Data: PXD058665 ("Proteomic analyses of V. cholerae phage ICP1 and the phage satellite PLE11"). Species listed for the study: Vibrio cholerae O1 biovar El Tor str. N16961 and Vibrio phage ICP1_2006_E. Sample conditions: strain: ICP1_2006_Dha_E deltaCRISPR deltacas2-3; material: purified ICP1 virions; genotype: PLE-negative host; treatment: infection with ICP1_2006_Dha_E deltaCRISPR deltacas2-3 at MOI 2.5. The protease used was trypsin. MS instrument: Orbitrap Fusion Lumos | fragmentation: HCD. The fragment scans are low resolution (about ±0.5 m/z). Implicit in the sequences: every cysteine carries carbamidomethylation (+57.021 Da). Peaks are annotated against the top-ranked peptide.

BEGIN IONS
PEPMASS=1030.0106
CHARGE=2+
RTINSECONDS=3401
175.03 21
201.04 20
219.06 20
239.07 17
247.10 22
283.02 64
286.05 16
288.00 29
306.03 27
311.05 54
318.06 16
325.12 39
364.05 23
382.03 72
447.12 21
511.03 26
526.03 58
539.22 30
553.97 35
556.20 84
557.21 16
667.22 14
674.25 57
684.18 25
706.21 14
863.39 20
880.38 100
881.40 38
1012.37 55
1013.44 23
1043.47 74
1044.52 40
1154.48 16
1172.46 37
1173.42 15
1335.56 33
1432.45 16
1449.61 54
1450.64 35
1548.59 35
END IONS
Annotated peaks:
- y1, 175.03
- y5, 556.20
- y6, 684.18
- y8, 880.38
- y9, 1043.47
- y10, 1172.46
- y11, 1335.56
- y12, 1449.61
- y13, 1548.59
- b2, 311.05
- b3, 382.03
- b4, 511.03
- y2-NH3, 286.05
- y6-NH3, 667.22
- y8-NH3, 863.39
- y10-H2O, 1154.48
- b3-H2O, 364.05
- b6-H2O, 706.21
- a2, 283.02
- y5 13C, 557.21
- y8 13C, 881.40
- y9 13C, 1044.52
- y10 13C, 1173.42
- y12 13C, 1450.64
First choice: M(ox)YAEVNYEYPVKPGVQR
Match confidence: 99%
Competing matches: n/a
Molecular formula: C93H139N23O28S
Theoretical neutral mass: 2057.9881 Da
Bonds covered: 11 of 16
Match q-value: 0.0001